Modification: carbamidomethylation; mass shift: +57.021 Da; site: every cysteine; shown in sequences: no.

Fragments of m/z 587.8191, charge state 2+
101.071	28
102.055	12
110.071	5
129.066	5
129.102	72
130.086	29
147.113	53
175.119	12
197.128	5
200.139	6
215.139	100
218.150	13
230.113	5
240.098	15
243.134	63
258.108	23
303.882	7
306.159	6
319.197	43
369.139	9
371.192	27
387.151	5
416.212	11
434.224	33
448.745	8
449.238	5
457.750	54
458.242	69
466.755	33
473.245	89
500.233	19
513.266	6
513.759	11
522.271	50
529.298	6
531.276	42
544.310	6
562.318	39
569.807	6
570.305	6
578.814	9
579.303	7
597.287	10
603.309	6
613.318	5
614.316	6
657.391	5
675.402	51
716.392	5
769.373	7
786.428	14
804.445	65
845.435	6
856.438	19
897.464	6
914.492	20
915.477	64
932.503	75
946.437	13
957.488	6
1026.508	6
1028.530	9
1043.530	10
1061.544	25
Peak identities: y1 +K 147.113; y2 +A 218.150; y3 +T 319.197; y4 +D 434.224; y5 +K 562.318; y6 +L 675.402; y7 +E 804.445; y8 +Q 932.503; y8++ 466.755; y9 +E 1061.544; y9++ 531.276; b2 +LE 243.134; b3 +Q 371.192; b4 +E 500.233; b5 +L 613.318; b7 +KD 856.438; b8 +T 957.488; b9 +A 1028.530; y1-H2O 129.102; y1-NH3 130.086; y2-H2O 200.139; y4-H2O 416.212; y5-H2O 544.310; y6-H2O 657.391; y7-H2O 786.428; y8-H2O 914.492; y8-NH3 915.477; y8-H2O++ 457.750; y8-NH3++ 458.242; y9-H2O 1043.530; y9-H2O++ 522.271; a2 215.139; precursor-H2O++ 578.814; precursor-NH3++ 579.303; internal EQ-CO 230.113; internal EQ-H2O 240.098; internal EQ 258.108; internal EQE-H2O 369.139; internal EQE 387.151; imm Q 101.071; imm E 102.055
Rank 1: LEQELKDTAK, high, 99%
Modified residues: none
Elemental formula: C50H87N13O19
Precursor error: -0.4 ppm
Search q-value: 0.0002
Organism: Homo sapiens
Precursor neutral mass: 1173.624 Da
Order not shown by the fragments: none

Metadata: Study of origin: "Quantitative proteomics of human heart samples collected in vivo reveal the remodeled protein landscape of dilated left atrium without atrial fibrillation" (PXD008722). This sample is of Homo sapiens origin. Conditions of this sample: material: right atrium biopsy; clinical group: mitral valve regurgitation; fraction: 11. Digest: trypsin. Which instrument and fragmentation? Q Exactive and HCD.